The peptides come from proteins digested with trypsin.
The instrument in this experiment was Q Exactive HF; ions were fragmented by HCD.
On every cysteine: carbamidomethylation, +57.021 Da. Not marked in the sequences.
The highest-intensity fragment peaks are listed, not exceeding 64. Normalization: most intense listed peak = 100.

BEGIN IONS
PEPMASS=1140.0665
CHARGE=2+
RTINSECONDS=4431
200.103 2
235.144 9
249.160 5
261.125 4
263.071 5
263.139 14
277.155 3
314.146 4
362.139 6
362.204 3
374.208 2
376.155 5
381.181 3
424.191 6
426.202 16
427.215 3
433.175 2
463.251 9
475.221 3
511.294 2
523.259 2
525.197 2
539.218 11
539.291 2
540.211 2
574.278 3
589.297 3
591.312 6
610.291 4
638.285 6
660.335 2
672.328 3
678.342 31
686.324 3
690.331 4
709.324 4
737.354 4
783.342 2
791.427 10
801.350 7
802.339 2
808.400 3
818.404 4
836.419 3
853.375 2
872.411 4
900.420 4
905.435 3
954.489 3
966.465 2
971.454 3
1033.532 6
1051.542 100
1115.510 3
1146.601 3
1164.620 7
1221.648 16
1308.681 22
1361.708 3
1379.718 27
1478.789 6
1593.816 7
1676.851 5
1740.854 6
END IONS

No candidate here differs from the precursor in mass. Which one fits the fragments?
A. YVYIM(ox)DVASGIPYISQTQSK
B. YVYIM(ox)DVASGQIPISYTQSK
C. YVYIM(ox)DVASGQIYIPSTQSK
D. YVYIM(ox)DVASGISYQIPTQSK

Result: A, YVYIM(ox)DVASGIPYISQTQSK.

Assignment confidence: 0.99
Explained peaks: {"y9": 1051.54, "y6": 678.34, "y13": 1379.72, "y12": 1308.68, "b3": 426.20, "y11": 1221.65, "b2": 263.14, "internal-YIM(ox)D": 539.22, "y7": 791.43, "a2": 235.14, "y4": 463.25, "b6": 801.35, "y15": 1593.82, "y10": 1164.62, "y9-H2O": 1033.53, "internal-M(ox)DV": 362.14, "y5": 591.31, "y14": 1478.79, "internal-YIM(ox)": 424.19, "y16": 1740.85, "internal-IM(ox)D": 376.16, "internal-YI-CO": 249.16, "internal-M(ox)D": 263.07, "y16-CH4SO": 1676.85, "internal-IM(ox)": 261.13, "b7": 900.42, "b6-CH4SO": 737.35, "internal-IM(ox)DV": 475.22, "y8": 954.49, "b8": 971.45, "b5": 686.32, "b7-CH4SO": 836.42, "internal-YI": 277.16, "b10": 1115.51, "internal-PYISQ": 589.30, "y13-H2O": 1361.71, "y5-NH3": 574.28, "y3": 362.20, "a4": 511.29, "internal-M(ox)DVA": 433.18, "b6-H2O": 783.34, "internal-IPY": 374.21, "y6-H2O": 660.34, "internal-VYIM(ox)": 523.26, "b4": 539.29}